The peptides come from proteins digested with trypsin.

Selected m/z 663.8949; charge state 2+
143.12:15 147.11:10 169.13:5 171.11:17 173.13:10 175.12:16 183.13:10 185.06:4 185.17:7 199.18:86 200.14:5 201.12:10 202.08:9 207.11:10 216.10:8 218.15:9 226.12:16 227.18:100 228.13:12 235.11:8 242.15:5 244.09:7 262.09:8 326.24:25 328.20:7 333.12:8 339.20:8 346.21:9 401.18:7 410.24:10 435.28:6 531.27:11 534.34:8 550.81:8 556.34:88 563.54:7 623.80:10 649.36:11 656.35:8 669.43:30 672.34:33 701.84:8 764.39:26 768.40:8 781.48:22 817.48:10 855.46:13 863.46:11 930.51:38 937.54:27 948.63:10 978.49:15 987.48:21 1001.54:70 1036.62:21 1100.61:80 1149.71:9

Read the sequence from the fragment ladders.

Precursor neutral mass is 1325.775 Da (m/z 663.8949, charge state 2+).

y ladder, read from the C-terminal end, beginning with water plus a proton (19.018):
y1 147.11: +128.09 = K
y2 218.15: +71.04 = A
y3 346.21: +128.06 = Q
y5 556.34: +210.13 = a gap, perhaps L/I + P
y6 669.43: +113.09 = L/I
y8 930.51: +261.08 = a gap, perhaps M(+15.99) + N
y9 1001.54: +71.03 = A
y10 1100.61: +99.07 = V
MH+ minus the last y ion: 226.17 = perhaps L/I + L/I

b fragments, read from the N-terminus, starting with one proton (1.007):
b2 227.18: +226.17 = perhaps L/I + L/I
b3 326.24: +99.06 = V

The steps fix [gap 226.17]VA[gap 261.08]L[gap 210.13]QAK, where a mass stands for residues that they leave open. Read L as L or I.

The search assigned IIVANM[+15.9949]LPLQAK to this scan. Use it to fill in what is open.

II weighs 226.168, for the gap of 226.17.
NM[+15.9949] weighs 261.078, for the gap of 261.08.
PL weighs 210.137, for the gap of 210.13.
Total: 1325.774 Da calculated, 1325.775 Da from the precursor.

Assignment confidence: 99%
Annotated peaks:
  143.12 internal-VA-CO
  147.11 y1
  171.11 internal-VA
  199.18 a2
  200.14 y2-H2O
  201.12 y2-NH3
  218.15 y2
  227.18 b2
  242.15 internal-LQ
  262.09 internal-NM[+15.9949]
  326.24 b3
  328.20 y3-H2O
  333.12 internal-ANM[+15.9949]
  339.20 internal-PLQ
  346.21 y3
  410.24 internal-PLQA
  550.81 y10^2+
  556.34 y5
  669.43 y6
  930.51 y8
  937.54 y9-CH4SO
  1001.54 y9
  1036.62 y10-CH4SO
  1100.61 y10